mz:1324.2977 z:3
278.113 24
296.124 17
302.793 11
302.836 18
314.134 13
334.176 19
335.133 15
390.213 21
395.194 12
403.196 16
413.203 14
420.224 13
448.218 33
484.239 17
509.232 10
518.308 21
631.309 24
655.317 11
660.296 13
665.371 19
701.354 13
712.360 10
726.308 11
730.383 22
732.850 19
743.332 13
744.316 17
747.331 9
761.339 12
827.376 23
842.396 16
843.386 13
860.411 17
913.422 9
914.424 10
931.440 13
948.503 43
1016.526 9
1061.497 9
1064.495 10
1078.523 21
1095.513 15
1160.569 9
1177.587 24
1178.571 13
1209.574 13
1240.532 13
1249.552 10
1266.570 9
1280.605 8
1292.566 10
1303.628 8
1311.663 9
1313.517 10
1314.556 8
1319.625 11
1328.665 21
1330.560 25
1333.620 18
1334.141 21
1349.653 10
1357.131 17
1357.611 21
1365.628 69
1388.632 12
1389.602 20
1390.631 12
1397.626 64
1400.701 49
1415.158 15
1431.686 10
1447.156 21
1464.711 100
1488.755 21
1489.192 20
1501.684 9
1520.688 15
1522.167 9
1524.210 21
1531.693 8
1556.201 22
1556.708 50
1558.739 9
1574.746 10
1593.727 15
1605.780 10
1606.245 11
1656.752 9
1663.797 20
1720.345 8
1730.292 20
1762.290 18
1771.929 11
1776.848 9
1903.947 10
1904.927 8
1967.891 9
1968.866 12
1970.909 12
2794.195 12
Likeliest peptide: IGYNPDTVAFVPISGWNGDNM(+15.99)LEPSANM(+15.99)PWFKGWK
Estimated probability: 0.90
Calculated mass: 3969.8495 Da
Precursor mass error: +5.5 ppm
Bond coverage: 18 of 34
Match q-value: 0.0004
Source protein: Elongation factor 1-alpha 1 (Eef1a1, P10126)
Residues: 181-215
Annotated peaks: 1464.711 -> y12, 1365.628 -> y24-CH4SO++, 1397.626 -> y24++, 1556.708 -> y27++ 13C, 1400.701 -> y12-CH4SO, 948.503 -> y7, 448.218 -> b4, 1177.587 -> b11, 1556.201 -> y27++, 1078.523 -> b10, 390.213 -> y3, 1447.156 -> y25++, 1524.210 -> y27-CH4SO++, 518.308 -> y4, 732.850 -> y12++, 665.371 -> y5, 334.176 -> b3, 1762.290 -> y31++, 296.124 -> internal PDT-H2O, 744.316 -> b7-NH3, 860.411 -> b8, 484.239 -> internal PDTVA, 842.396 -> b8-H2O, 335.133 -> internal GYN, 1520.688 -> y26++, 1415.158 -> y25-CH4SO++, 1593.727 -> y13, 413.203 -> internal PDTV, 314.134 -> internal PDT, 1240.532 -> y21-NH3++, 743.332 -> b7-H2O, 1209.574 -> y9, 420.224 -> a4, 931.440 -> b9, 660.296 -> b6, 843.386 -> b8-NH3, 1388.632 -> y24-H2O++, 761.339 -> b7, 655.317 -> internal PISGWN, 1349.653 -> y11-H2O, 1292.566 -> y22++, 914.424 -> b9-NH3, 1605.780 -> y28++, 1160.569 -> b11-NH3, 1061.497 -> b10-NH3, 913.422 -> b9-H2O, 1967.891 -> y16, 1280.605 -> y10

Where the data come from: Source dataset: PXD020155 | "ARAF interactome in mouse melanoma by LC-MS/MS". Source organism: Mus musculus. Conditions of this sample: strain: NRAS-mutated mouse melanoma cells; material: cultured melanoma cells; medium: HAM F-12 with 10% fetal bovine serum; extract: anti-ARAF immunoprecipitation, on-bead tryptic digest. Peptides were produced with trypsin as the protease. The instrument in this experiment was Q Exactive HF-X; ions were fragmented by HCD.